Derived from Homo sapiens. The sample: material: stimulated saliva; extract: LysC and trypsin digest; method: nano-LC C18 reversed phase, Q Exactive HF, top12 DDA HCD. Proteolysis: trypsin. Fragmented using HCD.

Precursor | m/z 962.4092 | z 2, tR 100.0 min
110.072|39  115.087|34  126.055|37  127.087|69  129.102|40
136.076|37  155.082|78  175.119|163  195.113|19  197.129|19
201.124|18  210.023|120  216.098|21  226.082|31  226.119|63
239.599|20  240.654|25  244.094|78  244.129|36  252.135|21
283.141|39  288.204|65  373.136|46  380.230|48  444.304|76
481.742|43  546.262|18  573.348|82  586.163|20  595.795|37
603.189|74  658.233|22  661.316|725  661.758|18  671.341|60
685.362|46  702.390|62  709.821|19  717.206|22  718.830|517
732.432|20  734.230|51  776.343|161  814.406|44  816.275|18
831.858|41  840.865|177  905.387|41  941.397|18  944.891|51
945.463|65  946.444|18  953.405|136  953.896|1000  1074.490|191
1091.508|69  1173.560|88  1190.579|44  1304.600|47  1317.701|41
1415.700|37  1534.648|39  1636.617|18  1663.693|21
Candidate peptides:
  NEEDDMVEMEEERLR	99%
Calculated mass: 1922.7986 Da | Precursor mass error: +2.7 ppm | Share of listed intensity explained: 80% | Backbone bonds with an ion: 13 of 14 | Source protein: Nucleobindin-2 (NUCB2, P80303) | Location: 282-296 | Species: Homo sapiens
Explained peaks: 175.119 is y1 +R, 288.204 is y2 +L, 444.304 is y3 +R, 573.348 is y4 +E, 702.390 is y5 +E, 481.742 is y7^2 +ME, 1091.508 is y8 +E, 546.262 is y8^2, 1190.579 is y9 +V, 595.795 is y9^2, 661.316 is y10^2 +M, 718.830 is y11^2 +D, 776.343 is y12^2 +D, 840.865 is y13^2 +E, 905.387 is y14^2 +E, 244.094 is b2 +NE, 373.136 is b3 +E, 603.189 is b5 +DD, 734.230 is b6 +M, 1636.617 is b13, 685.362 is y5-17, 814.406 is y6-17, 1074.490 is y8-17, 1173.560 is y9-17, 1304.600 is y10-17, 709.821 is y11-18^2, 1534.648 is y12-17, 1663.693 is y13-17, 831.858 is y13-18^2, 226.082 is b2-18, 586.163 is b5-17, 717.206 is b6-17, 816.275 is b7-17, 216.098 is a2, 953.405 is p-18^2, 953.896 is p-17^2